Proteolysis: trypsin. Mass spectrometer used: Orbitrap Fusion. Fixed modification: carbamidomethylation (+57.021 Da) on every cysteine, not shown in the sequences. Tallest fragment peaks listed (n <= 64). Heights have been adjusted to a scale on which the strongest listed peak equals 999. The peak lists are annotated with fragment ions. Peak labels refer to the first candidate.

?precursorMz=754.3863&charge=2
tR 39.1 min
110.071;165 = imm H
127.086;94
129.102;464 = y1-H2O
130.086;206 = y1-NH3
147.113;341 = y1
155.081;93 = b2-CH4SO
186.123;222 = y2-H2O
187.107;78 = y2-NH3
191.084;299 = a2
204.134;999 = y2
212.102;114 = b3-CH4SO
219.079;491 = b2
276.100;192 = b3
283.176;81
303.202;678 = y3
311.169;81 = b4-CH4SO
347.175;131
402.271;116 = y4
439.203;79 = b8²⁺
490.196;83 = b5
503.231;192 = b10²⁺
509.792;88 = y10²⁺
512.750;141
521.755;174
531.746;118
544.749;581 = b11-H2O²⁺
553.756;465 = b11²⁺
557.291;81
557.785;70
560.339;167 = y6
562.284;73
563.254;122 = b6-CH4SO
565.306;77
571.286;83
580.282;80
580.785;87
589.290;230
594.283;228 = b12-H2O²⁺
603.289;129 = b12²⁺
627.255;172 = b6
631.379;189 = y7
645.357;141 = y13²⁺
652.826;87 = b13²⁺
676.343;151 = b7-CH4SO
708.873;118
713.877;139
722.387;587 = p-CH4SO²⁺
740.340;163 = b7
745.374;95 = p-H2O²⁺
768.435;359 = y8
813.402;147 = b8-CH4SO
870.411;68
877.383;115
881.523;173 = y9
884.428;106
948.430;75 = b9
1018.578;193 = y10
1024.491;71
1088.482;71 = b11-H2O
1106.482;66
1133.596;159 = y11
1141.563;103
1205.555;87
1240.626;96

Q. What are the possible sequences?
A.
- M[Oxidation]AGVDHIHAGTVVGK [probable, 90%]

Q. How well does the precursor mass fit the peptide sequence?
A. From the calculated m/z, 754.3879, an error of -2.2 ppm follows.